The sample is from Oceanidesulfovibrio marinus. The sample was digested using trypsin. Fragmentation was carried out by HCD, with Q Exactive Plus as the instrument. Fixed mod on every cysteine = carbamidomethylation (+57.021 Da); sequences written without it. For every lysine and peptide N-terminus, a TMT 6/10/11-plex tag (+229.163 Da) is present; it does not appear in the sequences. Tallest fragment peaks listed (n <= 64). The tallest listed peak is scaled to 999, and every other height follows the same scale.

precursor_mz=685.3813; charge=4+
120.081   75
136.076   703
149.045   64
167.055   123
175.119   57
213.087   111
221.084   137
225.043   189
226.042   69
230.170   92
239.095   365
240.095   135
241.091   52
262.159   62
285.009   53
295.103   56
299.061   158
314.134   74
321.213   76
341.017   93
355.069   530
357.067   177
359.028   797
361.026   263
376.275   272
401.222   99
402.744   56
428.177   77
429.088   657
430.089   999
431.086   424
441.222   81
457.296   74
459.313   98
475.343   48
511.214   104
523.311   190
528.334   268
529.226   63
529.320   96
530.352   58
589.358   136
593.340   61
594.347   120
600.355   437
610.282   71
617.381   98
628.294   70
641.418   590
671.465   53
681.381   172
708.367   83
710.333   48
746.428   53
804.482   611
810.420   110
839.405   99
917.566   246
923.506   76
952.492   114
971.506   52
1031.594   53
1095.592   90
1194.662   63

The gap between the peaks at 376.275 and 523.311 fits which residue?
The match is methionine (M) with oxidation: gap 147.036, residue mass 147.035.

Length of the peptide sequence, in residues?
21 amino acid residues.

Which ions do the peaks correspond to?
immonium Y (136.076) | b5 (804.482) | b4 (641.418) | y1 (376.275) | b3 (528.334) | b6 (917.566) | y2 (523.311) | y4 (681.381) | y3 (594.347) | y5 (810.420) | y4-CH4SO (617.381) | y2-CH4SO (459.313) | intact tag (230.170) | y8 (1095.592) | internal PTDN (428.177) | y6 (923.506) | b2 (457.296) | internal PTD (314.134) | internal PTDNTV (628.294) | y9 (1194.662) | internal PTDNT (529.226) | y2^2 (262.159) | y3-CH4SO (530.352) | y8-CH4SO (1031.594) | y5-CH4SO (746.428)

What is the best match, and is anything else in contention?
VQAIYIPTDNTVVTALESAM(ox)K (prob. 0.99)

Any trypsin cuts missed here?
No missed cleavages.

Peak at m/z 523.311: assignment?
m/z 523.311 is y2: the last 2 residues (MK), charge 1+.

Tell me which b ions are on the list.
b2, b3, b4, b5 and b6.

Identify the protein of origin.
ABC transporter substrate-binding protein (E8L03_19005, A0ABX6NJW2), residues 206 to 226 (other genes whose proteins hold it: 1).